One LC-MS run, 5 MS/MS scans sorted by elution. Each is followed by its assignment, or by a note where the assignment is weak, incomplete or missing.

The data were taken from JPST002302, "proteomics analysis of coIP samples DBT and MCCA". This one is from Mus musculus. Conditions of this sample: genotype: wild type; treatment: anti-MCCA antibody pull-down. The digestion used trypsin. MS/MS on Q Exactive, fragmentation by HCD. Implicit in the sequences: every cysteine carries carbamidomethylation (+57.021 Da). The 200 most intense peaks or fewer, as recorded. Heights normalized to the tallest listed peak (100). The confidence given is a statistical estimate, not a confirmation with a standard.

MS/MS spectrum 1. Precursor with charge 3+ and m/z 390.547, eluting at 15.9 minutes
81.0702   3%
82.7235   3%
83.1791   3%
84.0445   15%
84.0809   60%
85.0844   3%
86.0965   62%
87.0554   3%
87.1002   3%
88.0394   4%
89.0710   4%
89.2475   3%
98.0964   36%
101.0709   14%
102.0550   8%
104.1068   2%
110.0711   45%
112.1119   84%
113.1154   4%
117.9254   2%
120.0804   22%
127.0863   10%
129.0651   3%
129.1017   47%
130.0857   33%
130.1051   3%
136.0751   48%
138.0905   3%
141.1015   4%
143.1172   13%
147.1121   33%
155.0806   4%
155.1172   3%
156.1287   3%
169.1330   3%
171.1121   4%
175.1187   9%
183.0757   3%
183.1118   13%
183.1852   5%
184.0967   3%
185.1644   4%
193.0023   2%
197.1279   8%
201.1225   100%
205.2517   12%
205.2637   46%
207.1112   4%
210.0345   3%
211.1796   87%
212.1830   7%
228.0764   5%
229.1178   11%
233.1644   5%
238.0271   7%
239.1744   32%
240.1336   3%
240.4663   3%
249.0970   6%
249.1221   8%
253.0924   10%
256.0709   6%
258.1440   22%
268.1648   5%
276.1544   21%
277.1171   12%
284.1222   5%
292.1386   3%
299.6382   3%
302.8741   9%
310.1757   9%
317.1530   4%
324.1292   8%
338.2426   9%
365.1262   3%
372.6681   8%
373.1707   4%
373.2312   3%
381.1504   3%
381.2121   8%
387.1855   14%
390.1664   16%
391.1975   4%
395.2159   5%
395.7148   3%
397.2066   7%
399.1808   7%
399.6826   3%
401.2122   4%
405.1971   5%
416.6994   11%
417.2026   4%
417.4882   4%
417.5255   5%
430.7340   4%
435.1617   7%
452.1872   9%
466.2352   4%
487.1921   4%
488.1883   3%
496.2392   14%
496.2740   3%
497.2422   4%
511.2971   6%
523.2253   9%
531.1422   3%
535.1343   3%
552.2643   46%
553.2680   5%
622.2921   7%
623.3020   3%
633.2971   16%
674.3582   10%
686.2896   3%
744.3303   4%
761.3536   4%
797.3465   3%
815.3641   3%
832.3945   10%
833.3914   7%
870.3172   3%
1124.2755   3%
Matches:
- (+26)-VLVAQHDAYK | moderate
Fragment matches: imm(Q-NH3) (84.0445), imm(K-NH3) (84.0809), imm(K-NH3) isotope (85.0844), imm(L/I) (86.0965), imm(L/I) isotope (87.1002), imm(D) (88.0394), a1 (98.0964), imm(Q) (101.0709), imm(H) (110.0711), y1-H2O (129.1017), y1-NH3 (130.0857), y1-H2O isotope (130.1051), imm(Y) (136.0751), y1 (147.1121), a2 (211.1796), a2 isotope (212.1830), b2 (239.1744), y2 (310.1757), y5++ (317.1530), int. HDA (324.1292), b3 (338.2426), y6-NH3++ (372.6681), y6-NH3++ isotope (373.1707), int. QHD (381.1504), y3 (381.2121), b7++ (395.2159), b7++ isotope (395.7148), y7++ (416.6994), y7++ isotope (417.2026), b8++ (430.7340), int. AQHD (452.1872), y8++ (466.2352), int. HDAY (487.1921), y4 (496.2392), y4 isotope (497.2422), y5 (633.2971), y6-NH3 (744.3303), y6 (761.3536), y7-NH3 (815.3641), y7 (832.3945), y7 isotope (833.3914)

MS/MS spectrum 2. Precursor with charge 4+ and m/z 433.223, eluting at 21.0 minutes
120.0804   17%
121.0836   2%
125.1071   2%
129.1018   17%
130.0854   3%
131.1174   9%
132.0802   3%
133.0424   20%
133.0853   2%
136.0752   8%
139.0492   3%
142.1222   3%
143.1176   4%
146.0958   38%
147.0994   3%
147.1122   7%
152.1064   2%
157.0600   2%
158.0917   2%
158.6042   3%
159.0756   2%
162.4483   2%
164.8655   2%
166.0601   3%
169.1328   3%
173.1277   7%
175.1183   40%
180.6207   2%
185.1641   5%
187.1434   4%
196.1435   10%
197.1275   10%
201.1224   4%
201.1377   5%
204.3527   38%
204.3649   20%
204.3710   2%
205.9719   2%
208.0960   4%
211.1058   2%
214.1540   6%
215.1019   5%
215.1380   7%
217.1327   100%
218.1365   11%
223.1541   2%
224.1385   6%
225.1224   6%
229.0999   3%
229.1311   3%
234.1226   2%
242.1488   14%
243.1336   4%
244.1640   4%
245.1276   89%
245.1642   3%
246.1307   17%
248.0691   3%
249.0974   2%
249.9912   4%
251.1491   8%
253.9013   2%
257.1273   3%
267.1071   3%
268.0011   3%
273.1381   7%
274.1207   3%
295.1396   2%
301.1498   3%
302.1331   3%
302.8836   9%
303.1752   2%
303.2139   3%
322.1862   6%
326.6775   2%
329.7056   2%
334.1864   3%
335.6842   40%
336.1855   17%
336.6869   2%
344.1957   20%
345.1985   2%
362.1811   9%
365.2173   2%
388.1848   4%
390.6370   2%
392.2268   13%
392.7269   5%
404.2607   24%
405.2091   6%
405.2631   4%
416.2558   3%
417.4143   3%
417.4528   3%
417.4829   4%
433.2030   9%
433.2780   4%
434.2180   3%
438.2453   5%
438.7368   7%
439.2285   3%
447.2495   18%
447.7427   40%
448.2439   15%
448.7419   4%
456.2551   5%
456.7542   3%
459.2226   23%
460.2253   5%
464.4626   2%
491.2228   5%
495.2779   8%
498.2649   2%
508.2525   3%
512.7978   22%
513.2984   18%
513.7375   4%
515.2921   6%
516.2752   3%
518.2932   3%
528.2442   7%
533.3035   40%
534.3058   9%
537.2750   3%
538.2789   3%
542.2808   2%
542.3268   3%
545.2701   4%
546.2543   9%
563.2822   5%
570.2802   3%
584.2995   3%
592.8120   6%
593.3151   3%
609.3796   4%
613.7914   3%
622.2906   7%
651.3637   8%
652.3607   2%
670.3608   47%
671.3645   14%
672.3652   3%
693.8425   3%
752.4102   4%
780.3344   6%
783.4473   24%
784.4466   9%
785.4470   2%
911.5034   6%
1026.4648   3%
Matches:
- (+26)-AFVDSCLQLHETKR | high
Share of listed intensity explained: 64%
Protein's organism: Mus musculus
Fragment matches: imm(F) (120.0804), imm(F) isotope (121.0836), imm(C(cam)) (133.0424), y1-NH3 (158.0917), y1 (175.1183), int. LQ-CO (214.1540), int. VD (215.1019), a2 (217.1327), a2 isotope (218.1365), int. LH-CO (223.1541), int. LQ (242.1488), b2 (245.1276), b2 isotope (246.1307), int. SC (248.0691), int. HE-H2O (249.0974), int. LH (251.1491), int. HE (267.1071), int. CL (274.1207), int. VDS (302.1331), y2 (303.2139), y5-H2O++ (326.6775), y5++ (335.6842), y5++ isotope (336.1855), y5++ 2nd isotope (336.6869), b3 (344.1957), b3 isotope (345.1985), y6++ (392.2268), y6++ isotope (392.7269), y3 (404.2607), y3 isotope (405.2631), y7-H2O++ (447.2495), y7-NH3++ (447.7427), y7-NH3++ isotope (448.2439), y7-NH3++ 2nd isotope (448.7419), y7++ (456.2551), y7++ isotope (456.7542), b4 (459.2226), b4 isotope (460.2253), int. QLHE (508.2525), y8++ (512.7978), y8++ isotope (513.2984), y4-H2O (515.2921), y4-NH3 (516.2752), b5-H2O (528.2442), y4 (533.3035), y4 isotope (534.3058), b5 (546.2543), y9-NH3++ (584.2995), y9++ (592.8120), y9++ isotope (593.3151), y5 (670.3608), y5 isotope (671.3645), y5 2nd isotope (672.3652), y11++ (693.8425), y6 (783.4473), y6 isotope (784.4466), y6 2nd isotope (785.4470), y7 (911.5034)

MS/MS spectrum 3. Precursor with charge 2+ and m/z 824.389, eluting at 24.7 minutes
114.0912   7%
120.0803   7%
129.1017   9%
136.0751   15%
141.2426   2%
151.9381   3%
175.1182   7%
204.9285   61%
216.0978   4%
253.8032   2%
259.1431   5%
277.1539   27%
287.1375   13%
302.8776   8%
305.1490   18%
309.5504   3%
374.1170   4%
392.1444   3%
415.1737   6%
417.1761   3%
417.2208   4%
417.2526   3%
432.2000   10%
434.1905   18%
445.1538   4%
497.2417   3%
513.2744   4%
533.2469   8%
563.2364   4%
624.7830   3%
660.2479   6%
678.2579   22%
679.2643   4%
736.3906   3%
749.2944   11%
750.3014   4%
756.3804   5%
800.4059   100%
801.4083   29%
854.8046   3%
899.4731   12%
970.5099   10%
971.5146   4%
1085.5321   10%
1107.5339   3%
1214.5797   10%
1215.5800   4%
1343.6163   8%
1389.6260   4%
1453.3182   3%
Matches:
- (ac)-VYEEDAVPGLTPCR | high
Share of listed intensity explained: 72%
Protein's organism: Mus musculus
Fragment matches: a1 (114.0912), imm(Y) (136.0751), y1 (175.1182), a2 (277.1539), b2-H2O (287.1375), b2 (305.1490), int. EED (374.1170), y3-NH3 (415.1737), y3 (432.2000), b3 (434.1905), int. EEDA (445.1538), y4 (533.2469), b4 (563.2364), b5-H2O (660.2479), b5 (678.2579), b5 isotope (679.2643), b6 (749.2944), b6 isotope (750.3014), y7 (800.4059), y7 isotope (801.4083), y8 (899.4731), y9 (970.5099), y9 isotope (971.5146), y10 (1085.5321), y11 (1214.5797), y11 isotope (1215.5800), y12 (1343.6163)

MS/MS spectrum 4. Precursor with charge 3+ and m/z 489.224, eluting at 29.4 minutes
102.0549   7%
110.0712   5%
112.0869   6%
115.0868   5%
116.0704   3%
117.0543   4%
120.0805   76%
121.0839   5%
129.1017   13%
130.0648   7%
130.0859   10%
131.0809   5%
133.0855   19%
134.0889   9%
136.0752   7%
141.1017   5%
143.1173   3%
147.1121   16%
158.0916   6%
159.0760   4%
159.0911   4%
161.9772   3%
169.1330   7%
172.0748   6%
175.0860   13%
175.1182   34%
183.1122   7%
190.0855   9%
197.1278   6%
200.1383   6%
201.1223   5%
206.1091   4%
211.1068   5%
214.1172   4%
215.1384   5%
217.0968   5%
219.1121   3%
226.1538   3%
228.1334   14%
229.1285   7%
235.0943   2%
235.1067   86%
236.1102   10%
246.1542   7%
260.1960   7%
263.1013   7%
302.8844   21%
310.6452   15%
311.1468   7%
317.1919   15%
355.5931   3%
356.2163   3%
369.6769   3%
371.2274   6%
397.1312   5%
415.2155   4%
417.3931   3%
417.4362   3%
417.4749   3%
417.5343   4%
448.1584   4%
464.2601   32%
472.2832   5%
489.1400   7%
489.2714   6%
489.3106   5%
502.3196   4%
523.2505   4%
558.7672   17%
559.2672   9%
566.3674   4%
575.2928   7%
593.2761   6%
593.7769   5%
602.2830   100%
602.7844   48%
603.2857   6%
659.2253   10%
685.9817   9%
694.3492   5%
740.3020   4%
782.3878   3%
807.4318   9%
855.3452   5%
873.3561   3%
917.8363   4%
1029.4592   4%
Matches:
- DFSATDLTEFAAR and a sodium ion in place of a proton (+21.982 Da), position not fixed by the fragments | high
Protein's organism: Mus musculus
Fragment matches: imm(E) (102.0549), imm(R-NH3) (112.0869), imm(F) (120.0805), imm(F) isotope (121.0839), int. SA-CO (131.0809), y1-NH3 (158.0916), int. SA (159.0760), y1 (175.1182), int. LT-H2O (197.1278), int. LT (215.1384), int. FA (219.1121), y2-NH3 (229.1285), a2 (235.1067), a2 isotope (236.1102), y2 (246.1542), b2 (263.1013), y3 (317.1919), int. SATD(na) (397.1312), y4 (464.2601), y9++ (523.2505), y10++ (558.7672), y10++ isotope (559.2672), y5-H2O (575.2928), y11-H2O++ (593.2761), y11-H2O++ isotope (593.7769), y11++ (602.2830), y11++ isotope (602.7844), y11++ 2nd isotope (603.2857), b6 (659.2253), y6 (694.3492), y7 (807.4318), b8-H2O (855.3452), b8 (873.3561)

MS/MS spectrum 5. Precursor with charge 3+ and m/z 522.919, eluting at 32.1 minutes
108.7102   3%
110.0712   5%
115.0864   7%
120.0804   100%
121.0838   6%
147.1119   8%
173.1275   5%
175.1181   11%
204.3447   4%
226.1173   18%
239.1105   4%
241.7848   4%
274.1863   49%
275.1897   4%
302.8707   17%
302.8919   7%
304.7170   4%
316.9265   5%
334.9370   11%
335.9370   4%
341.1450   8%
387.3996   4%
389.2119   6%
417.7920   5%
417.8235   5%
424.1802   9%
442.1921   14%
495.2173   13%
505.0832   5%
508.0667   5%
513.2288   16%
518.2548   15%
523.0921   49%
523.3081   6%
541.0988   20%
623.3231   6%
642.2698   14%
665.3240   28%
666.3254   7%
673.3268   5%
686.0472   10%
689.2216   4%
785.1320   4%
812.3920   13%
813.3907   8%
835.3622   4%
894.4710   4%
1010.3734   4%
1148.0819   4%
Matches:
- (+26)-AQDTAELFFEDVR | high
Share of listed intensity explained: 59%
Protein's organism: Mus musculus
Fragment matches: imm(F) (120.0804), imm(F) isotope (121.0838), y1 (175.1181), b2 (226.1173), y2 (274.1863), y2 isotope (275.1897), b3 (341.1450), y3 (389.2119), b4-H2O (424.1802), b4 (442.1921), b5-H2O (495.2173), b5 (513.2288), y4 (518.2548), b6 (642.2698), y5 (665.3240), y5 isotope (666.3254), y6 (812.3920), y6 isotope (813.3907)